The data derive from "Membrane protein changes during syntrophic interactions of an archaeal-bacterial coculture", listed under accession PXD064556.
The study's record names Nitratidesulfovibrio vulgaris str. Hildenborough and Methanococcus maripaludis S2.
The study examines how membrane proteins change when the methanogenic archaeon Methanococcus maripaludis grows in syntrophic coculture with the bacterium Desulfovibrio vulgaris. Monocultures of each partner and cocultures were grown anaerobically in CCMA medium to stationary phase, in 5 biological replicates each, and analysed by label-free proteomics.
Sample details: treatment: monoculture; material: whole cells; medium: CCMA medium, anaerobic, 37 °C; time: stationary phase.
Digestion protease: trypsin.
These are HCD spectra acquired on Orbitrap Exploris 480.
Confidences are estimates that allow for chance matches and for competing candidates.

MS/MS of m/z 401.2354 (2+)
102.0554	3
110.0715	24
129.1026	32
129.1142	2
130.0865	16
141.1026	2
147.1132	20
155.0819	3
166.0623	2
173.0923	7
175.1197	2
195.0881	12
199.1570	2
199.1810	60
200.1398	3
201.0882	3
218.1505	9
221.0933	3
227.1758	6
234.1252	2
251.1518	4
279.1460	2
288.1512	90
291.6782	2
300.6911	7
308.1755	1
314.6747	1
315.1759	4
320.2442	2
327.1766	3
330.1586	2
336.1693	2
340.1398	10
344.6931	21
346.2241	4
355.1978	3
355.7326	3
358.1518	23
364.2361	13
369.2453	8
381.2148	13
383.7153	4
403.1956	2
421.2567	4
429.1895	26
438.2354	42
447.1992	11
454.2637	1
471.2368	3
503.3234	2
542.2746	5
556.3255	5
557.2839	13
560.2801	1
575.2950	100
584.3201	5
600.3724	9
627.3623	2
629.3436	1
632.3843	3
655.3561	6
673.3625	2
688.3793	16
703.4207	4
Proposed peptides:
1) LIHGYAK [0.50]
2) IIHGYAK [0.50]
I/L variants: identical fragment masses.
Neutral mass: 800.456 Da
Interpreted peaks for the leading candidate:
imm(H): 110.0715
y1-H2O: 129.1026
y1-NH3: 130.0865
y1: 147.1132
internal-HG: 195.0881
a2: 199.1810
y2-H2O: 200.1398
y2: 218.1505
internal-GY: 221.0933
b2: 227.1758
internal-IH: 251.1518
y5^2+: 288.1512
y6^2+: 344.6931
b3-H2O: 346.2241
internal-HGY: 358.1518
b3: 364.2361
y3: 381.2148
b4: 421.2567
internal-HGYA: 429.1895
y4: 438.2354
internal-IHGY: 471.2368
a5: 556.3255
y5: 575.2950
b5: 584.3201
a6: 627.3623
b6: 655.3561
y6: 688.3793